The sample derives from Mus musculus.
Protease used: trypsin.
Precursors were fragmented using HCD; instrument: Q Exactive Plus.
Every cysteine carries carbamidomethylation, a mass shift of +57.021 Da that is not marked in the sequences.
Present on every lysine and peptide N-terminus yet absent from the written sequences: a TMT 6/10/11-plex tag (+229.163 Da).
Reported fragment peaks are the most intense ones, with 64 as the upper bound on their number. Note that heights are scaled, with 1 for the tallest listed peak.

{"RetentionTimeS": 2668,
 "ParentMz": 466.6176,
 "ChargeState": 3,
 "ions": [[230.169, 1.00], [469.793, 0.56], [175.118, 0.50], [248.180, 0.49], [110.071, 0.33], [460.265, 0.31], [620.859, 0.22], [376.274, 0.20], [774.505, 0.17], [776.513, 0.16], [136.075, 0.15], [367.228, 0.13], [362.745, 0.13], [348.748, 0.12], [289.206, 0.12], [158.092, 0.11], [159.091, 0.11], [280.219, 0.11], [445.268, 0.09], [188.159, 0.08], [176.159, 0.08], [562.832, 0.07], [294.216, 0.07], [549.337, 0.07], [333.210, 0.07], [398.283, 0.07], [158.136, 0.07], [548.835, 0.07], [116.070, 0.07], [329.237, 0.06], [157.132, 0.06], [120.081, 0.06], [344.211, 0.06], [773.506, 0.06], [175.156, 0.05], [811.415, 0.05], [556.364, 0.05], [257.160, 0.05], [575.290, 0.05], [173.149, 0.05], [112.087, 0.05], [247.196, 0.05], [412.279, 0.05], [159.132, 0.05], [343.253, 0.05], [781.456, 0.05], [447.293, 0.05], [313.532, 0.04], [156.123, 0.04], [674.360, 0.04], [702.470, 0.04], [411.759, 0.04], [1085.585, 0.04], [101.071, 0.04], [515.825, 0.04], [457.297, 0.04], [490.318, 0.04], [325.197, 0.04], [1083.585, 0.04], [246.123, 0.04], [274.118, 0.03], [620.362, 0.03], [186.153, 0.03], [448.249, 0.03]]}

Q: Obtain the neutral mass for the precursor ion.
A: 1396.831 Da, found by subtracting 1.00728 from the m/z and multiplying the difference by 3.

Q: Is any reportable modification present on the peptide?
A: No, there is none to report.

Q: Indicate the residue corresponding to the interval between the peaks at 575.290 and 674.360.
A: A difference of 99.070 is observed; it matches valine (V), residue mass 99.068.

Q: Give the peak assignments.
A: 175.12 -> y1 +R, 460.27 -> y3 +WV, 575.29 -> y4 +D, 674.36 -> y5 +V, 811.42 -> y6 +H, 294.22 -> b1++ +K, 362.75 -> b2++ +H, 412.28 -> b3++ +V, 469.79 -> b4++ +D, 562.83 -> b5++ +W, 158.09 -> y1-NH3, 257.16 -> y2-NH3, 110.07 -> H immonium, 112.09 -> R-NH3 immonium, 159.09 -> W immonium, 230.17 -> tag ion

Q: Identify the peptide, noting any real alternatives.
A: KHVDWVR (firm, 99%)

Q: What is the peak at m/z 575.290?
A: The ion observed at m/z 575.290 is y4. It represents the last 4 residues (DWVR), charge 1+.

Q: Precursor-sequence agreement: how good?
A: The m/z calculates to 466.6188, so the error is -2.5 ppm.

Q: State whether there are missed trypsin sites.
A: 1 left uncut: after K1.

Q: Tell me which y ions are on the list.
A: y1, y3, y4, y5 and y6.